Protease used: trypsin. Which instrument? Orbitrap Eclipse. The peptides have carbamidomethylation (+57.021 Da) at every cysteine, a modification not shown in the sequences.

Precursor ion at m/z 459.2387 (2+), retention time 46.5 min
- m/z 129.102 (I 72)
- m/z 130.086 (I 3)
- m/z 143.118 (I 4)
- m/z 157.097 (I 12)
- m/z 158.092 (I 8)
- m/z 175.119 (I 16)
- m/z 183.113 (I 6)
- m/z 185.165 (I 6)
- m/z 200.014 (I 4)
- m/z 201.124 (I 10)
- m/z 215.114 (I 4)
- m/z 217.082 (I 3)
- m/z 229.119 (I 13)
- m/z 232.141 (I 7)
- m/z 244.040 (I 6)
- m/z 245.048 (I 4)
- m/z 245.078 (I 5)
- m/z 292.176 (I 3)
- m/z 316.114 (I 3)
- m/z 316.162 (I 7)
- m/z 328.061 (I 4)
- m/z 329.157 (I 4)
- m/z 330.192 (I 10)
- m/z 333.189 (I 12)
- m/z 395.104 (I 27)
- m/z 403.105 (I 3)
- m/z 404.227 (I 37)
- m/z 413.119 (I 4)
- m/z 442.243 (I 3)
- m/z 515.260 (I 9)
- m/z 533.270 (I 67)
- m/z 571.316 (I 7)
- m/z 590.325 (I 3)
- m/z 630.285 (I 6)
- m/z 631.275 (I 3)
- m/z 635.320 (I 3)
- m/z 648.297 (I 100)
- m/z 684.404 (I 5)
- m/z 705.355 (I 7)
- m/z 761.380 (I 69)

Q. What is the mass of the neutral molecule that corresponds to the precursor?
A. 916.463 Da, calculated as (m/z − 1.00728) × 2.

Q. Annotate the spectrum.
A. {"y1": 175.119, "y2": 232.141, "y3": 333.189, "y4": 404.227, "y5": 533.270, "y6": 648.297, "y7": 761.380, "b2": 157.097, "y1-NH3": 158.092, "y2-NH3": 215.114, "y3-NH3": 316.162, "y5-H2O": 515.260, "y6-H2O": 630.285, "y6-NH3": 631.275, "a2": 129.102, "int(LD-CO)": 201.124, "int(DE-CO)": 217.082, "int(LD)": 229.119, "int(DE)": 245.078, "int(DEA)": 316.114}

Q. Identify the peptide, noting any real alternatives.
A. GVLDEATGR
Posterior probability: 99%